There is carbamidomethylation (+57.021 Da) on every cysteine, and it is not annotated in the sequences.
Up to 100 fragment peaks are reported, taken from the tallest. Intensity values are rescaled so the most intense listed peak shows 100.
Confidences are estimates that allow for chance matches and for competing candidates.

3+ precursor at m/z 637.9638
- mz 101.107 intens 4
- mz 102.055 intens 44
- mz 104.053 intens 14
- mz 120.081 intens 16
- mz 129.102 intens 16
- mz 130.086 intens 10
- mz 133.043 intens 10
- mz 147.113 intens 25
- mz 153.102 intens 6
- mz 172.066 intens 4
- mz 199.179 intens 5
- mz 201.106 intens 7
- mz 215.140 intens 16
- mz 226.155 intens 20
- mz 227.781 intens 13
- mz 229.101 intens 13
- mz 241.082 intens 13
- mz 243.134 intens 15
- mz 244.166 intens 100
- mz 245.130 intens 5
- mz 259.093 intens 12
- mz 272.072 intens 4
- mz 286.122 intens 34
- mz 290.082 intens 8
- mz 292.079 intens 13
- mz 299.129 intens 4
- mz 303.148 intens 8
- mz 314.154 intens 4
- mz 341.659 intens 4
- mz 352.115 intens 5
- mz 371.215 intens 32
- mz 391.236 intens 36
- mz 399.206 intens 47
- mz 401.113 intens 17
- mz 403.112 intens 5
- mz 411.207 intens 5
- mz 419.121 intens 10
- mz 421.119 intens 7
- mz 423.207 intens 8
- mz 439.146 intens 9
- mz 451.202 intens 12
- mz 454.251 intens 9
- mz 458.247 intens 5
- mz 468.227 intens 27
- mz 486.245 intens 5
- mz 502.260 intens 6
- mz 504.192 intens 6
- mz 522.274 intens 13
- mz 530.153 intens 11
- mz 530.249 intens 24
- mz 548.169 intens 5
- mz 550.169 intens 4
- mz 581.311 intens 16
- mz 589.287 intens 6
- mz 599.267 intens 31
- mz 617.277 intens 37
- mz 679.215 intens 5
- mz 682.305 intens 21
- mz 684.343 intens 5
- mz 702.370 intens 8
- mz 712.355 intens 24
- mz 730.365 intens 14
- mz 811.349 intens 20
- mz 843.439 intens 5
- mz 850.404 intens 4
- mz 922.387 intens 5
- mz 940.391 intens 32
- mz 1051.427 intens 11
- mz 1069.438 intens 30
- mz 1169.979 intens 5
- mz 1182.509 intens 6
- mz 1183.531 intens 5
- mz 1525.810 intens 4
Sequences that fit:
- PMGIMSILEEECMFPK, probability 0.99
Modifications: only the fixed ones
Chemical formula: C83H134N18O25S4
Calculated mass: 1910.8650 Da
Mass error: +2.4 ppm
Cleavages seen: 14 of 15
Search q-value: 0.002
Measured neutral mass: 1910.870 Da
Assigned peaks:
y2: 244.166
b4: 399.206
imm(E): 102.055
b6: 617.277
y3: 391.236
b3: 286.122
y7: 940.391
b6-H2O: 599.267
y8: 1069.438
y1: 147.113
b5: 530.249
b7-H2O: 712.355
y5: 682.305
y2-H2O: 226.155
y6: 811.349
internal-EEC-H2O: 401.113
imm(F): 120.081
internal-LE-CO: 215.140
y1-H2O: 129.102
internal-LE: 243.134
imm(M): 104.053
b7: 730.365
y4: 522.274
internal-CM: 292.079
b2: 229.101
internal-EE-H2O: 241.082
internal-EE: 259.093
y8-H2O: 1051.427
imm(C(cam)): 133.043
internal-EEC: 419.121
y1-NH3: 130.086
internal-CMF: 439.146
internal-EC: 290.082
a7: 702.370
a2: 201.106
internal-ECM: 421.119
a6: 589.287
y9: 1182.509
internal-ECM-H2O: 403.112
b8: 843.439
y7-H2O: 922.387
internal-EEEC: 548.169
internal-IM: 245.130
imm(K): 101.107
internal-EC-H2O: 272.072
y5^2: 341.659

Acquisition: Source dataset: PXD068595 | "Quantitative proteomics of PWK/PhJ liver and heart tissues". Biological source: Mus musculus. Sample details: strain: PWK/PhJ; material: heart. Proteolysis was carried out with trypsin. Acquisition: HCD on Orbitrap Exploris 480.